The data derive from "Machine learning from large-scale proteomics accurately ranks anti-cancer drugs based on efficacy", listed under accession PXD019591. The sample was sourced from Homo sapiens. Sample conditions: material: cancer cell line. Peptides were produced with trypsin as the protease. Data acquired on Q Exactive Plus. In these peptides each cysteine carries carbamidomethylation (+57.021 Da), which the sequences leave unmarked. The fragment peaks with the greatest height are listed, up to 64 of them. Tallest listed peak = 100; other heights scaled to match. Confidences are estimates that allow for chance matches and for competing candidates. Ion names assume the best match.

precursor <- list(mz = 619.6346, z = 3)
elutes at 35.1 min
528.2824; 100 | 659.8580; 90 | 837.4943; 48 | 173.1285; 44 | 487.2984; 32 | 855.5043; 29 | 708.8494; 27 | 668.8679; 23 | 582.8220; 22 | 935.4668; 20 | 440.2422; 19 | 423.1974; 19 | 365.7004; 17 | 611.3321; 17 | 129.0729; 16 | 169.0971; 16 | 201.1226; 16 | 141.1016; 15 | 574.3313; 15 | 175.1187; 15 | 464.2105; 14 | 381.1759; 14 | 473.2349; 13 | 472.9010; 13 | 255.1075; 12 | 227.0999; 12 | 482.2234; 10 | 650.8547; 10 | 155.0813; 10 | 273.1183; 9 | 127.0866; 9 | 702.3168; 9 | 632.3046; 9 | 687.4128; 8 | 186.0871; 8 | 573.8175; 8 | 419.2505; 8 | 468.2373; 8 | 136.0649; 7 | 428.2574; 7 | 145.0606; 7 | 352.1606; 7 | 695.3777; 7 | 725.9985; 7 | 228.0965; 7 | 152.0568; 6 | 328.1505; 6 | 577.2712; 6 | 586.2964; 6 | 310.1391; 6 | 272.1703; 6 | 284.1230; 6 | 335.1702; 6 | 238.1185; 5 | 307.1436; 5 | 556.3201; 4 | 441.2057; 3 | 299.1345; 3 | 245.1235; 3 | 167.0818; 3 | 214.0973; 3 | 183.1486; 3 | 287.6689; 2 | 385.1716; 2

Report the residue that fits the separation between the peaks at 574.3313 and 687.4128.
The difference is 113.0815, which corresponds to leucine or isoleucine (L/I), residue mass 113.0841.

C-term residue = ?
The residue is arginine (R).

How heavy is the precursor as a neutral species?
The value is 1855.882 Da, the product of (m/z − 1.00728) and 3.

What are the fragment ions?
175.12: y1
487.30: y4
574.33: y5
287.67: y5++
687.41: y6
855.50: y8
428.26: y8++
708.85: y13++
186.09: b3
273.12: b4
441.21: b6
556.32: y5-H2O
837.49: y8-H2O
419.25: y8-H2O++
582.82: y11-H3PO4++
611.33: y12-H3PO4++
659.86: y13-H3PO4++
695.38: y14-H3PO4++
255.11: b4-H2O
352.16: b5-H2O
423.20: b6-H2O
577.27: b8-H2O
245.12: a4
127.09: int. PG-CO
141.10: int. PA-CO
145.06: int. GS
155.08: int. PG
169.10: int. PA
173.13: int. IS-CO
201.12: int. IS
284.12: int. GPE
299.13: int. GGSP
381.18: int. PGPE

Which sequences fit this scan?
AGGSPAPGPET[Phospho]PAISPSKR (90%); alternatively AGGSPAPGPETPAIS[Phospho]PSKR (10%)

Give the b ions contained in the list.
b3, b4 and b6.

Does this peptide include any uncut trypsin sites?
It contains 1, located after K18.